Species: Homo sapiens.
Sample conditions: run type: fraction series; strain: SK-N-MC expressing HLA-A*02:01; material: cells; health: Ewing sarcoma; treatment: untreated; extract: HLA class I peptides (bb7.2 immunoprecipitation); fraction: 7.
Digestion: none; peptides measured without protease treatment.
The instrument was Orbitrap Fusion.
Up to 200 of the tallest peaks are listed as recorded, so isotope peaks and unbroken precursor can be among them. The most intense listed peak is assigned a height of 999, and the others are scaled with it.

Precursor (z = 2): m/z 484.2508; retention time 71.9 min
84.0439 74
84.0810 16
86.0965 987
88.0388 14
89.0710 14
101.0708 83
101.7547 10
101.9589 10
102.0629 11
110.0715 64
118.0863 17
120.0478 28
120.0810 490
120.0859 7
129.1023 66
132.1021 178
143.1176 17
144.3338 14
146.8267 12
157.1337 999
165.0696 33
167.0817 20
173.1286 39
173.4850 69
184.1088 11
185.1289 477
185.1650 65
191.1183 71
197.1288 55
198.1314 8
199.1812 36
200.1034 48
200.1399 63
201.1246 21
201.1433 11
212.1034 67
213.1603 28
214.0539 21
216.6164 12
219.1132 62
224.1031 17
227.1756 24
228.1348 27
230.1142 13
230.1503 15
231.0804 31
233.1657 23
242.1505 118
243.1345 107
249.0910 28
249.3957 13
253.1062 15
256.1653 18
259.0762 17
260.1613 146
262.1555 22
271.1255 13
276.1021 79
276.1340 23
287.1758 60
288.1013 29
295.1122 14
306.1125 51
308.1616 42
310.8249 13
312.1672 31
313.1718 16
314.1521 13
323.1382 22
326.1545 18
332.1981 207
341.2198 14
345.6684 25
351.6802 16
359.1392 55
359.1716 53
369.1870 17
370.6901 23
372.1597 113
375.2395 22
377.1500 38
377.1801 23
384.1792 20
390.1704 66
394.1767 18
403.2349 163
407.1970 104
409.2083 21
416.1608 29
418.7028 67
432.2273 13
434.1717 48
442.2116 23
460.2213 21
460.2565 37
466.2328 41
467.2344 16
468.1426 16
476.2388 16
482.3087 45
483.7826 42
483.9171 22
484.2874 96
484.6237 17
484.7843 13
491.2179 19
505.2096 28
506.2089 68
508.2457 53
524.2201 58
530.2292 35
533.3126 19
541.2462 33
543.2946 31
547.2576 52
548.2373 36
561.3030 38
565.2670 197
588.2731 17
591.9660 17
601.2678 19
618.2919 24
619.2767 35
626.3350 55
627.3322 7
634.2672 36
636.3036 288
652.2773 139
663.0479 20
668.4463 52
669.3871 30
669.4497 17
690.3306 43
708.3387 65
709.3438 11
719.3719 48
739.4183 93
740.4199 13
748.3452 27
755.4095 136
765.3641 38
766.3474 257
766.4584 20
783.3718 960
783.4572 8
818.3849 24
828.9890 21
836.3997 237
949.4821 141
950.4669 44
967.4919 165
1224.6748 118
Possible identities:
* AIFAGTM[Oxidation]QL (99%)
Calculated monoisotopic mass: 966.4845 Da
Precursor mass error: +2.7 ppm
Intensity explained: 69%
Backbone bonds with an ion: 7 of 8
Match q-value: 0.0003
From protein: Volume-regulated anion channel subunit LRRC8D (LRRC8D, Q7L1W4)
Taxon: Homo sapiens
Residues whose order the peaks leave open: A1-I2
Fragment annotation: 84.0439 (Q-NH3 immonium); 86.0965 (L/I immonium); 101.0708 (Q immonium); 120.0810 (F immonium); 132.1021 (y1); 157.1337 (a2); 185.1289 (b2); 191.1183 (FA-CO internal); 212.1034 (AGT-H2O internal); 219.1132 (FA internal); 230.1142 (AGT internal); 231.0804 (TM[Oxidation]-H2O internal); 242.1505 (y2-H2O); 243.1345 (y2-NH3); 249.0910 (TM[Oxidation] internal); 260.1613 (y2); 276.1021 (M[Oxidation]Q internal); 276.1340 (FAG internal); 288.1013 (GTM[Oxidation]-H2O internal); 306.1125 (GTM[Oxidation] internal); 332.1981 (b3); 359.1392 (TM[Oxidation]Q-H2O internal); 375.2395 (a4); 377.1500 (TM[Oxidation]Q internal); 377.1801 (FAGT internal); 390.1704 (y3-NH3); 403.2349 (b4); 407.1970 (y3); 434.1717 (GTM[Oxidation]Q internal); 460.2565 (b5); 491.2179 (y4-NH3); 508.2457 (y4); 533.3126 (a6); 543.2946 (b6-H2O); 547.2576 (y5-H2O); 548.2373 (y5-NH3); 561.3030 (b6); 565.2670 (y5); 618.2919 (y6-H2O); 619.2767 (y6-NH3); 636.3036 (y6); 690.3306 (b7-H2O); 708.3387 (b7); 709.3438 (b7 M+1); 719.3719 (y7-CH4SO); 765.3641 (y7-H2O); 766.3474 (y7-NH3); 783.3718 (y7); 818.3849 (b8-H2O); 836.3997 (b8); 967.4919 (parent)